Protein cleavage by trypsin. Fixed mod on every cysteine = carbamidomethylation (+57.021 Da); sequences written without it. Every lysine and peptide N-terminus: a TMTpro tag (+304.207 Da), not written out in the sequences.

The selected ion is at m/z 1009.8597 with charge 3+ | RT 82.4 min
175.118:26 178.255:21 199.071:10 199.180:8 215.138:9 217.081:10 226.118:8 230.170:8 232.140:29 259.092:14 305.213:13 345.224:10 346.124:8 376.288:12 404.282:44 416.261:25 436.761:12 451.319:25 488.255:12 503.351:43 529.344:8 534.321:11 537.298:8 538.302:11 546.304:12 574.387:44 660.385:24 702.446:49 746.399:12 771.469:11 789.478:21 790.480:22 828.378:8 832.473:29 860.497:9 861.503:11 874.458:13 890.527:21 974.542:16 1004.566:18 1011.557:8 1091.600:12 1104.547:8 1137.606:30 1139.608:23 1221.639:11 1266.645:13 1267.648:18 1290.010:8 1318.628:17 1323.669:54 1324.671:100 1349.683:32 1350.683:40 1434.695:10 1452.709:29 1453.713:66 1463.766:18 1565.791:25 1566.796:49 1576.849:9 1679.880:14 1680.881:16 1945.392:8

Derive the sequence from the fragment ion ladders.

With m/z 1009.8597 and charge 3+, the precursor has a neutral mass of 3026.557 Da.

y series, C-terminal end first, starting from the mass of water plus a proton (19.018):
y1 175.118: +156.100 = R
y2 232.140: +57.022 = G
y3 345.224: +113.084 = L/I
y4 416.261: +71.037 = A
y5 529.344: +113.083 = L/I
y6 660.385: +131.041 = M
y8 860.497: +200.112 = a gap (could be L/I + S, or T + V, in either order)
y9 974.542: +114.045 = N
y10 1137.606: +163.064 = Y
y11 1266.645: +129.039 = E
y12 1323.669: +57.024 = G
y13 1452.709: +129.040 = E
y14 1565.791: +113.082 = L/I
Going from the last y ion to the whole peptide (MH+): 1461.77 = a gap of unknown composition

b series, N-terminal end first, starting from the mass of a proton (1.007):
b1 404.282: +403.275 = V with the terminal +304.21
b2 503.351: +99.069 = V
b3 574.387: +71.036 = A
b4 702.446: +128.059 = Q
b5 789.478: +87.032 = S
b6 890.527: +101.049 = T
b7 1004.566: +114.039 = N
b8 1091.600: +87.034 = S
b10 1349.683: +258.083 = perhaps E + E

Given the precursor mass, the b ion at 1349.683 and the y ion at 1565.791 break bonds that are 113.10 apart: L/I

These singly charged ions give only part of the sequence: VVAQSTNS{258.083}LLEGEYN{200.112}MLALGR. Each L may be isoleucine.

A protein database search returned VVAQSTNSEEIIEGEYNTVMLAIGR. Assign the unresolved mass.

258.083: EE, 258.085 by calculation
200.112: TV, 200.116 by calculation
The whole peptide comes to 3026.556 Da, against 3026.557 measured.

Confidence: confident, 99%
Annotated peaks: 1323.669 = y12, 702.446 = b4, 574.387 = b3, 404.282 = b1, 503.351 = b2, 1350.683 = b10 iso1, 1349.683 = b10, 1137.606 = y10, 232.140 = y2, 1452.709 = y13, 175.118 = y1, 416.261 = y4, 1565.791 = y14, 660.385 = y6, 790.480 = b5 iso1, 789.478 = b5, 890.527 = b6, 1004.566 = b7, 1267.648 = y11 iso1, 974.542 = y9, 259.092 = int(EE), 1266.645 = y11, 305.213 = tag ion, 1091.600 = b8, 376.288 = a1, 771.469 = b5-H2O, 345.224 = y3, 199.071 = int(SE-H2O), 217.081 = int(SE), 1434.695 = y13-H2O, 860.497 = y8, 346.124 = int(SEE), 529.344 = y5